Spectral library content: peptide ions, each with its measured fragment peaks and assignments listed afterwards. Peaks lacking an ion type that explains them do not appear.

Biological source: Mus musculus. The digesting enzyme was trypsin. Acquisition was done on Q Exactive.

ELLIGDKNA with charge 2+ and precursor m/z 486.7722
86.096|28 "imm. L/I",
215.139|66 "a2",
225.123|7 "b2-H2O",
243.133|36 "b2",
301.151|14 "int(GDK)",
332.193|15 "y3",
338.208|11 "b3-H2O",
356.219|9 "b3",
414.235|10 "int(IGDK)",
415.191|21 "int(GDKN)",
447.221|10 "y4",
504.241|100 "y5",
600.298|24 "y6-NH3",
617.325|62 "y6",
730.406|30 "y7"
Confidence: very strong, 99%

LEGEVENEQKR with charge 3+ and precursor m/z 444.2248
102.055|2 "imm. E",
159.076|3 "int(EG-CO)",
169.061|1 "int(EG-H2O)",
175.119|4 "y1",
187.071|6 "int(EG)",
201.123|2 "int(EV-CO)",
215.139|10 "a2",
229.118|2 "int(EV)",
243.134|3 "b2",
286.139|2 "int(GEV)",
298.103|4 "int(EGE-H2O)",
303.214|3 "y2",
316.114|4 "int(EGE)",
337.683|3 "y5^2",
393.197|6 "y6-H2O^2",
402.204|5 "y6^2",
415.181|1 "int(EGEV)",
431.272|8 "y3",
451.738|16 "y7^2",
507.251|4 "y8-H2O^2",
516.257|1 "y8^2",
542.305|2 "y4-H2O",
544.770|16 "y9^2",
560.315|13 "y4",
600.284|9 "y10-H2O^2",
657.332|15 "y5-NH3",
674.356|56 "y5",
786.370|17 "y6-NH3",
803.398|100 "y6",
885.435|8 "y7-NH3",
902.466|57 "y7",
1031.506|3 "y8"
Confidence: very strong, 99%

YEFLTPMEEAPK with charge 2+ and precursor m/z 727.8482
120.081|4 "imm. F",
129.102|3 "y1-H2O",
136.076|8 "imm. Y",
215.139|1 "int(LT)",
229.100|2 "int(PM)",
233.165|4 "int(FL-CO)",
244.166|6 "y2",
261.160|3 "int(FL)",
265.118|20 "a2",
277.119|2 "int(EF)",
293.113|30 "b2",
315.202|5 "y3",
330.127|3 "int(EEA)",
344.197|2 "int(FLT-H2O)",
358.142|7 "int(PME)",
362.207|3 "int(FLT)",
401.194|5 "y7^2",
426.236|2 "y4-H2O",
440.181|13 "b3",
444.247|6 "y4",
459.190|4 "int(TPME)",
487.185|12 "int(PMEE)",
558.222|21 "int(PMEEA)",
573.288|7 "y5",
704.330|6 "y6",
783.367|2 "y7-H2O",
801.380|100 "y7",
884.413|8 "y8-H2O",
902.428|62 "y8",
997.505|3 "y9-H2O",
1015.510|22 "y9",
1162.582|45 "y10"
Confidence: very strong, 99%

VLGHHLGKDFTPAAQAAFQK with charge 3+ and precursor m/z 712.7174
185.165|3 "a2",
368.193|4 "int(PAAQ)",
379.246|3 "a4",
407.241|3 "b4",
422.244|5 "y3",
439.230|4 "int(PAAQA)",
445.231|3 "int(LGHH)",
466.253|10 "y9^2",
479.267|3 "b9^2",
493.281|6 "y4",
510.268|7 "int(PAAQAA)",
516.306|6 "a5",
544.300|8 "b5",
564.315|10 "y5",
594.318|5 "b11-H2O^2",
657.389|12 "b6",
675.354|9 "y6-NH3",
687.368|3 "b13^2",
692.372|9 "y6",
763.411|30 "y7",
786.916|4 "b15^2",
817.421|3 "y8-NH3",
822.434|4 "b16^2",
834.447|27 "y8",
842.497|5 "b8",
849.448|3 "b17-NH3^2",
865.456|4 "y16^2",
914.478|9 "y9-NH3",
931.500|100 "y9",
939.514|7 "b9-H2O",
957.528|9 "b9",
962.495|4 "y18^2",
1032.550|9 "y10",
1104.591|9 "b10",
1161.599|8 "y11-H2O",
1187.635|25 "b11-H2O",
1205.636|17 "b11",
1294.638|5 "y12"
Confidence: very strong, 99%